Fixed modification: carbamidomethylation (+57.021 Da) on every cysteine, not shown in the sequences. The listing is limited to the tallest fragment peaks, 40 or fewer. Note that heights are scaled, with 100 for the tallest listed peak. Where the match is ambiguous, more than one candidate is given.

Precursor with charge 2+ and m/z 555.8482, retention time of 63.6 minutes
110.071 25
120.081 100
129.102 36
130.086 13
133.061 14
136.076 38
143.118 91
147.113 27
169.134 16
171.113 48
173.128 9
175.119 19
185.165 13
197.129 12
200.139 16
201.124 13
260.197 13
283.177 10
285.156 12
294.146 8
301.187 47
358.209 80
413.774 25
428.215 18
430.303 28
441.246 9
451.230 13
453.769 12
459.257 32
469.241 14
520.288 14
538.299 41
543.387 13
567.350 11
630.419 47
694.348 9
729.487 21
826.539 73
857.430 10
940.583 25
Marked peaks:
ion	m/z
y1	147.11
y2	260.20
y4	430.30
y5	543.39
y6	630.42
y7	729.49
y8	826.54
y8^2	413.77
y9	940.58
b2	171.11
b3	285.16
y1-H2O	129.10
y1-NH3	130.09
a2	143.12
internal-PV-CO	169.13
internal-SL-CO	173.13
internal-PV	197.13
internal-SL	201.12
internal-PVSLGL	567.35
Best hit: AVNPVSLGLLK
P(correct): 0.99
Modified residues: none
Calculated mass: 1109.6808 Da
Error: +0.9 ppm
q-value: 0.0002
Precursor neutral mass: 1109.682 Da
Specificity: one end was not made by the enzyme

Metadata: Digestion: trypsin. MS/MS on Orbitrap Exploris 480, fragmentation by HCD.